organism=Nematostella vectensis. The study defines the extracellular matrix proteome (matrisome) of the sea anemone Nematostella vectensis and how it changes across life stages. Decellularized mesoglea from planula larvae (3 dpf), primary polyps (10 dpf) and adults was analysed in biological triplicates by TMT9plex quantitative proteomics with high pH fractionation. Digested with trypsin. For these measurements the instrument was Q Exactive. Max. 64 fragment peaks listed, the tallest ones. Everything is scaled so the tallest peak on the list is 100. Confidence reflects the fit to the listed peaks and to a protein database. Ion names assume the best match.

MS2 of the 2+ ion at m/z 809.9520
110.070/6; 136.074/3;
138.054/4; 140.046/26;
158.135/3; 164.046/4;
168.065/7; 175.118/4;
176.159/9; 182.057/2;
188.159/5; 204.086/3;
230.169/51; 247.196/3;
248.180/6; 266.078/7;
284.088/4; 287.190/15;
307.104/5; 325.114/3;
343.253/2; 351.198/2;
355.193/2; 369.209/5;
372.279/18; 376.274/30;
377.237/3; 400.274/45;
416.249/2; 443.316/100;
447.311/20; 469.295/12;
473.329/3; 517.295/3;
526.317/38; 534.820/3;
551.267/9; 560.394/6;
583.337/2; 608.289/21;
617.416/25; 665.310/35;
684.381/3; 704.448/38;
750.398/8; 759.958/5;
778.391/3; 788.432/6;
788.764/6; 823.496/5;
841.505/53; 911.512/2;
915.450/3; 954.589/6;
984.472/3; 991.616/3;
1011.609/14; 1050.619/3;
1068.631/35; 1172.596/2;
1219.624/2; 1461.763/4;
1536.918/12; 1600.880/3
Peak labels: y1 +K(+229.16) = 376.27, y2 +A = 447.31, y3 +L = 560.39, y4 +G = 617.42, y5 +S = 704.45, y6 +H = 841.51, y7 +I = 954.59, y8 +G = 1011.61, y9 +G = 1068.63, y9(2+) = 534.82, y10 +C(+47.98) = 1219.62, b1 +(+229.16)-G = 287.19, b2 +L = 400.27, b3 +C(+47.98) = 551.27, b4 +G = 608.29, b5 +G = 665.31, b6 +I = 778.39, b7 +H = 915.45, b10 +SGL = 1172.60, y6-H2O = 823.50, y9-H2O = 1050.62, b8-H2O = 984.47, a2 = 372.28, a6 = 750.40, immonium H = 110.07, whole tag = 230.17
Hits:
1. (+229.16)-GLC(+47.98)GGIHSGLAK(+229.16) - 90%
Elemental formula: C63[13C]8H121N17[15N]2O21S
Calculated monoisotopic mass: 1617.8914 Da
Protein: ATP synthase subunit gamma (NEMVEDRAFT_v1g239595, A7RNI6)
Location: 99-110
Stretches of unproven order: none